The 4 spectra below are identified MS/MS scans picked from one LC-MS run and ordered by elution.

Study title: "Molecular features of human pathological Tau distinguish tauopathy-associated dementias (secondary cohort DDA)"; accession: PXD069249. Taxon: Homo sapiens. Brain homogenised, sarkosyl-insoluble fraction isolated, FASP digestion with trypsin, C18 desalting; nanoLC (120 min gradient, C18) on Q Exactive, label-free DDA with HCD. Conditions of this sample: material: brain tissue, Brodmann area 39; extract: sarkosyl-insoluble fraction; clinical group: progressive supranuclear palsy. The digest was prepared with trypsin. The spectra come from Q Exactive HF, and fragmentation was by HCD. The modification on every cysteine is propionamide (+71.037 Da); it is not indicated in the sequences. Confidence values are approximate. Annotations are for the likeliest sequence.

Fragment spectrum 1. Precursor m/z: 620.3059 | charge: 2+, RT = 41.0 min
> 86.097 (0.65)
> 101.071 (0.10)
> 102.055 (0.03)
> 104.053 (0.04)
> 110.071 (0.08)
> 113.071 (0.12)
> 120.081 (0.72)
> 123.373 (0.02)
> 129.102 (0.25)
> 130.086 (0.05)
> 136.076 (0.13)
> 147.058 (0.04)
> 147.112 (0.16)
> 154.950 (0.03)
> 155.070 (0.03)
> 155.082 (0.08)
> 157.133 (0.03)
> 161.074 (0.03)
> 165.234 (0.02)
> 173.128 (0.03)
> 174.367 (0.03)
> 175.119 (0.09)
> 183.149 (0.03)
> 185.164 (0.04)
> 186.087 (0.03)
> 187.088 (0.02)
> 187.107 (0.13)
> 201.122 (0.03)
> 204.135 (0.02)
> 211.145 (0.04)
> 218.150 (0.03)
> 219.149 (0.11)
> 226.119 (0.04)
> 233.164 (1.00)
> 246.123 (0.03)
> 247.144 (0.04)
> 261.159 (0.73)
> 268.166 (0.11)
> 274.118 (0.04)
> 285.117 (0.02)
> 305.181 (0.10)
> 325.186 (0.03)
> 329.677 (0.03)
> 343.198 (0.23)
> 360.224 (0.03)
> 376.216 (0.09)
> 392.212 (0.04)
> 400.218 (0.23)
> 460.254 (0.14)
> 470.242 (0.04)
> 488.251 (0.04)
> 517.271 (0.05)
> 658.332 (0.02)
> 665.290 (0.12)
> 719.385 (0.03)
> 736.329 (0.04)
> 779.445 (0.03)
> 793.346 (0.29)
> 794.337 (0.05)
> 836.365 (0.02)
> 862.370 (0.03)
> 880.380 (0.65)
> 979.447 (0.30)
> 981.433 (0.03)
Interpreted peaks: 147.112 -> y1 +K, 218.150 -> y2 +A, 305.181 -> y3 +S, 376.216 -> y4 +A, 665.290 -> y6 +CD, 736.329 -> y7 +A, 793.346 -> y8 +G, 880.380 -> y9 +S, 979.447 -> y10 +V, 261.159 -> b2 +LF, 360.224 -> b3 +V, 129.102 -> y1-H2O, 130.086 -> y1-NH3, 201.122 -> y2-NH3, 862.370 -> y9-H2O, 233.164 -> a2, 187.107 -> VS internal, 219.149 -> FV-CO internal, 247.144 -> FV internal, 86.097 -> immonium L/I, 120.081 -> immonium F
What it could be:
- LFVSGACDASAK, secure, 99%
Theoretical neutral mass: 1238.5965 Da | Protein's organism: Homo sapiens

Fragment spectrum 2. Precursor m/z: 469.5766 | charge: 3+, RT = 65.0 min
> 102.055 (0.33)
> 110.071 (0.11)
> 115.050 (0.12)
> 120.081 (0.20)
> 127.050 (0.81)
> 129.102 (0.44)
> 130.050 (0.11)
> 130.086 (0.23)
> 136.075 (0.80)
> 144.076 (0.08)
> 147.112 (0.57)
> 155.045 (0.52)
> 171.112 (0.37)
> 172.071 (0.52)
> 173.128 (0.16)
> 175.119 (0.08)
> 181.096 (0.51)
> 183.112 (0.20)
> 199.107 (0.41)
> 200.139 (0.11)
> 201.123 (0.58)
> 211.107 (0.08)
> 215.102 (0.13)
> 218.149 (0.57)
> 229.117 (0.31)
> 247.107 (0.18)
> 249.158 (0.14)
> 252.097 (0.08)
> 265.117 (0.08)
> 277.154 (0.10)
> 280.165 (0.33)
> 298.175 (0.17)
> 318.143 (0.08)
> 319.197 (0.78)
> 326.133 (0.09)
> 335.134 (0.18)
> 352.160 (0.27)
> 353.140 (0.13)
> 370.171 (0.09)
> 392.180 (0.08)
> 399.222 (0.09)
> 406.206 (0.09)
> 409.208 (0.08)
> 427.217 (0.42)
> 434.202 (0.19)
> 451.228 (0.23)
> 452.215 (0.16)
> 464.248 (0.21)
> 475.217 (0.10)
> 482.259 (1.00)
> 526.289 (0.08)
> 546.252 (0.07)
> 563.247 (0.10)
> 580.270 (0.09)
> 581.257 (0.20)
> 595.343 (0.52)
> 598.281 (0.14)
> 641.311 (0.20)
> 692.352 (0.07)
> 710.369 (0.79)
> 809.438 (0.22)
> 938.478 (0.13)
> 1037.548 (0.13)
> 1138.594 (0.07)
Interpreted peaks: 147.112 -> y1 +K, 218.149 -> y2 +A, 319.197 -> y3 +T, 482.259 -> y4 +Y, 595.343 -> y5 +L, 298.175 -> y5 2+, 710.369 -> y6 +D, 809.438 -> y7 +V, 938.478 -> y8 +E, 1037.548 -> y9 +V, 1138.594 -> y10 +T, 172.071 -> b2 +GN, 370.171 -> b4 +PT, 598.281 -> b6 +VE, 129.102 -> y1-H2O, 130.086 -> y1-NH3, 200.139 -> y2-H2O, 201.123 -> y2-NH3, 464.248 -> y4-H2O, 692.352 -> y6-H2O, 155.045 -> b2-NH3, 252.097 -> b3-NH3, 352.160 -> b4-H2O, 353.140 -> b4-NH3, 451.228 -> b5-H2O, 452.215 -> b5-NH3, 580.270 -> b6-H2O, 581.257 -> b6-NH3, 144.076 -> a2, 171.112 -> PT-CO internal, 181.096 -> PT-H2O internal, 199.107 -> PT internal, 211.107 -> VE-H2O internal, 215.102 -> VD internal, 229.117 -> VE internal, 247.107 -> YT-H2O internal, 249.158 -> LY-CO internal, 265.117 -> YT internal, 277.154 -> LY internal, 392.180 -> DLY internal, 427.217 -> PTVE internal, 526.289 -> PTVEV internal, 641.311 -> PTVEVD internal, 102.055 -> immonium E, 136.075 -> immonium Y
What it could be:
- GNPTVEVDLYTAK, secure, 99%
Theoretical neutral mass: 1405.7089 Da | Protein's organism: Homo sapiens

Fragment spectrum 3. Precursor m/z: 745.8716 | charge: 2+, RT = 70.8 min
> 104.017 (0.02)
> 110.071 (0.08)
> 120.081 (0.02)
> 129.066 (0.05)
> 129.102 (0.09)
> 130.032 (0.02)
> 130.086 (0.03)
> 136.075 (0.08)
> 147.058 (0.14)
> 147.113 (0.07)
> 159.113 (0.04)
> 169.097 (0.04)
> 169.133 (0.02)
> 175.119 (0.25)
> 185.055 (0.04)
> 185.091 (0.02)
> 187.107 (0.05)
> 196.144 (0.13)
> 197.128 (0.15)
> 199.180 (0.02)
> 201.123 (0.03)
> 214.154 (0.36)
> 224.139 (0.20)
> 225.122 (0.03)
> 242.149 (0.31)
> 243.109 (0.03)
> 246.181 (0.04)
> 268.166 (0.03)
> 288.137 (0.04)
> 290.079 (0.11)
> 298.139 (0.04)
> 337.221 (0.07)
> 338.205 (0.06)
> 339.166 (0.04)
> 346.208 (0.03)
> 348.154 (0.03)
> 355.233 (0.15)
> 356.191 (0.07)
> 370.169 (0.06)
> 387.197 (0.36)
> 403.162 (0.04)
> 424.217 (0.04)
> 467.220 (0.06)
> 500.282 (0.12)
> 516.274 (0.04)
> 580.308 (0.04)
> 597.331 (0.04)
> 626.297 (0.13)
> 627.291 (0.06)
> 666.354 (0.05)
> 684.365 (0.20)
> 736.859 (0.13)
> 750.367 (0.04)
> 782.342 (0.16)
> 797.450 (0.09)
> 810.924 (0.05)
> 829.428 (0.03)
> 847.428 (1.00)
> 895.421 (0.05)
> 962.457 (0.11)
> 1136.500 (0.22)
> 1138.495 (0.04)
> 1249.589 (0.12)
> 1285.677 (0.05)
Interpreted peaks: 175.119 -> y1 +R, 387.197 -> y3 +PD, 500.282 -> y4 +I, 847.428 -> y7 +PSY, 424.217 -> y7 2+, 962.457 -> y8 +D, 1136.500 -> y9 +C, 1249.589 -> y10 +I, 242.149 -> b2 +QL, 355.233 -> b3 +I, 370.169 -> y3-NH3, 224.139 -> b2-H2O, 225.122 -> b2-NH3, 337.221 -> b3-H2O, 338.205 -> b3-NH3, 626.297 -> b5-H2O, 214.154 -> a2, 736.859 -> precursor-H2O 2+, 185.091 -> PS internal, 288.137 -> IC internal, 290.079 -> CD internal, 348.154 -> PSY internal, 403.162 -> ICD internal, 136.075 -> immonium Y
What it could be:
- QLICDPSYIPDR, secure, 99%
Theoretical neutral mass: 1489.7235 Da | Protein's organism: Homo sapiens

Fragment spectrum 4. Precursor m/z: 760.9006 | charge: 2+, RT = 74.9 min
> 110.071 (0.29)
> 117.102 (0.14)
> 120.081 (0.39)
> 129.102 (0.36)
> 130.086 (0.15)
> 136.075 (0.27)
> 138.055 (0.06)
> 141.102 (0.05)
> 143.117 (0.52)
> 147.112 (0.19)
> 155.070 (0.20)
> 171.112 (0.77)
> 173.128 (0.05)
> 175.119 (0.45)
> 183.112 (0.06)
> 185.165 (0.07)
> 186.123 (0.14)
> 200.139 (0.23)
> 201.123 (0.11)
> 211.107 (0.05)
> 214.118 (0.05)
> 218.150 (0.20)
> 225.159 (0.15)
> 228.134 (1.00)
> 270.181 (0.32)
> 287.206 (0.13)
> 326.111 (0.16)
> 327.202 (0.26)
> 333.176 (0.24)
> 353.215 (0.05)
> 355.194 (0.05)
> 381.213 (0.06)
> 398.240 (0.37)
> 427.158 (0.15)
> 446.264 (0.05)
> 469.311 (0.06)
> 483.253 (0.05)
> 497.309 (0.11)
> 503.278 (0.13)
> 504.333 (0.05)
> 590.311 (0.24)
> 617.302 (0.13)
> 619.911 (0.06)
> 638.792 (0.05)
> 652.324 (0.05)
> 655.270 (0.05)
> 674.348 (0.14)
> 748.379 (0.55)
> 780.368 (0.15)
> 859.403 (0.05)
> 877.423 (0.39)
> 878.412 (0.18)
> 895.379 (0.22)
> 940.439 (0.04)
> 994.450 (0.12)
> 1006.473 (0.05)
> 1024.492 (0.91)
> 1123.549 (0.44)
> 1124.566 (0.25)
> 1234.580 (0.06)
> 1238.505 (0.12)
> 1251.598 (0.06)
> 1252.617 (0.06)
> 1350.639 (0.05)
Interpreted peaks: 147.112 -> y1 +K, 218.150 -> y2 +A, 333.176 -> y3 +D, 446.264 -> y4 +I, 503.278 -> y5 +G, 590.311 -> y6 +S, 748.379 -> y8 +GT, 877.423 -> y9 +E, 1024.492 -> y10 +F, 1123.549 -> y11 +V, 171.112 -> b2 +AV, 270.181 -> b3 +V, 398.240 -> b4 +Q, 497.309 -> b5 +V, 129.102 -> y1-H2O, 130.086 -> y1-NH3, 200.139 -> y2-H2O, 201.123 -> y2-NH3, 859.403 -> y9-H2O, 1006.473 -> y10-H2O, 1234.580 -> y12-NH3, 617.302 -> y12-H2O 2+, 381.213 -> b4-NH3, 143.117 -> a2, 469.311 -> a5, 228.134 -> VQ internal, 327.202 -> VVQ internal, 120.081 -> immonium F
What it could be:
- AVVQVFEGTSGIDAK, secure, 99%
Theoretical neutral mass: 1519.7882 Da | Protein's organism: Homo sapiens